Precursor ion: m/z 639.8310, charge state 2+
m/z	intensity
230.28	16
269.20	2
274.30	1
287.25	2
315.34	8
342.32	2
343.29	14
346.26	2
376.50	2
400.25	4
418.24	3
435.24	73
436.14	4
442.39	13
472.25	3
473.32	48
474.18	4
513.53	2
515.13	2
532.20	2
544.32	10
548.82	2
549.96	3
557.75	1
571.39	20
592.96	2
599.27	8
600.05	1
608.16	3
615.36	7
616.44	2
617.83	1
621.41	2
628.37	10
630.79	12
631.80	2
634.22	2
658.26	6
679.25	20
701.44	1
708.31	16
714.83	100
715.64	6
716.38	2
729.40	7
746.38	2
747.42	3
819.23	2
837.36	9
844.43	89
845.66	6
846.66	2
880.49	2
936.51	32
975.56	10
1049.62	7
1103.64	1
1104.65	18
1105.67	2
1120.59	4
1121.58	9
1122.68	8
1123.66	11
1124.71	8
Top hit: [+229.1629]-IVESADMER 99%
Modifications: a TMT 6/10/11-plex tag on the N-terminus
Calculated monoisotopic mass: 1277.6488 Da
Precursor mass error: -1.1 ppm
Bonds covered: 8 of 8
From protein: non-specific serine/threonine protein kinase (PAPYR_10385, A0ABQ8UBR8)
Residues: 74-82
Protein's organism: Paratrimastix pyriformis
Residues whose order the peaks leave open: none
Fragment annotation: 315.34 is a(1), 343.29 is b(1), 418.24 is y(3)-NH3, 435.24 is y(3), 436.14 is y(3) M+1, 442.39 is b(2), 571.39 is b(3), 621.41 is y(5), 630.79 is precursor-H2O^2, 708.31 is y(6), 729.40 is b(5), 837.36 is y(7), 844.43 is b(6), 936.51 is y(8), 975.56 is b(7), 1104.65 is b(8), 1105.67 is b(8) M+1

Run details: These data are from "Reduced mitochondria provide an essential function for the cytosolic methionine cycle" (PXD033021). The sample derives from Paratrimastix pyriformis. Sample details: material: cells; tmt channels: differential centrifugation subcellular fractions (LOPIT). Proteolysis: trypsin. Fragmentation by CID; spectra measured on Orbitrap Fusion. Fragment m/z values are accurate only to about 0.5.